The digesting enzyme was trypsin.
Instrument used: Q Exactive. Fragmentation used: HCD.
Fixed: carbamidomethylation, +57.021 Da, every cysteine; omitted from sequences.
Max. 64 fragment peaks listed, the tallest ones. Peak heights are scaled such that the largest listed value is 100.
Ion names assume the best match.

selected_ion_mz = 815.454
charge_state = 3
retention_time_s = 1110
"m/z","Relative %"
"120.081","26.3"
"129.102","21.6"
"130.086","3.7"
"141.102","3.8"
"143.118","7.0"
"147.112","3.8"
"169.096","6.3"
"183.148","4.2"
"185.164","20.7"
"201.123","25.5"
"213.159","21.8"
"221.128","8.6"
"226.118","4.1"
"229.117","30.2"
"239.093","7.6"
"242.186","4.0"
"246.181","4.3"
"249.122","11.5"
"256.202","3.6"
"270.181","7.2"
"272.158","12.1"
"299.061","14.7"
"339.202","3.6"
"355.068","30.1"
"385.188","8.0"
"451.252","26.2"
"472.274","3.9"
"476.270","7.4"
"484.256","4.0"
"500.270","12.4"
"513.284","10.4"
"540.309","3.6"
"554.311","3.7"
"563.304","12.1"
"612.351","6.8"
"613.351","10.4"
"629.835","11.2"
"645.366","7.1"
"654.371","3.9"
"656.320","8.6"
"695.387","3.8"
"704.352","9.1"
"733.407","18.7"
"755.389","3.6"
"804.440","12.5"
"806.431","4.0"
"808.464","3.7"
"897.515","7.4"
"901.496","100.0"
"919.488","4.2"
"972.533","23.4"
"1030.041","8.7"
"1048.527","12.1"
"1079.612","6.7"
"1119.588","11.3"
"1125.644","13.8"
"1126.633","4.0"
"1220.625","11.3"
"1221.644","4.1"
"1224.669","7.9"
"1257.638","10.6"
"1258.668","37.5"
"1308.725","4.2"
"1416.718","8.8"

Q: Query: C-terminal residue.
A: Lysine (K)

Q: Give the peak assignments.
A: 147.112 is y1+, 246.181 is y2+, 476.270 is y4+, 563.304 is y5+, 733.407 is y7+, 804.440 is y8+, 901.496 is y9+, 451.252 is y9++, 972.533 is y10+, 229.117 is b2+, 500.270 is b5+, 613.351 is b6+, 129.102 is y1-H2O+, 130.086 is y1-NH3+, 554.311 is b11-H2O++, 1308.725 is b13-NH3+, 654.371 is b13-H2O++, 201.123 is a2+, 472.274 is a5+, 141.102 is internal AP-CO, 169.096 is internal AP, 221.128 is internal TF-CO, 226.118 is internal PAG, 242.186 is internal IK, 249.122 is internal TF, 272.158 is internal TGI, 339.202 is internal PAGL, 385.188 is internal PGMV, 484.256 is internal PGMVV, 120.081 is Imm-F

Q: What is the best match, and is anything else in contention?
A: VETGIIKPGMVVTFAPAGLSTEVK
Posterior probability: 99%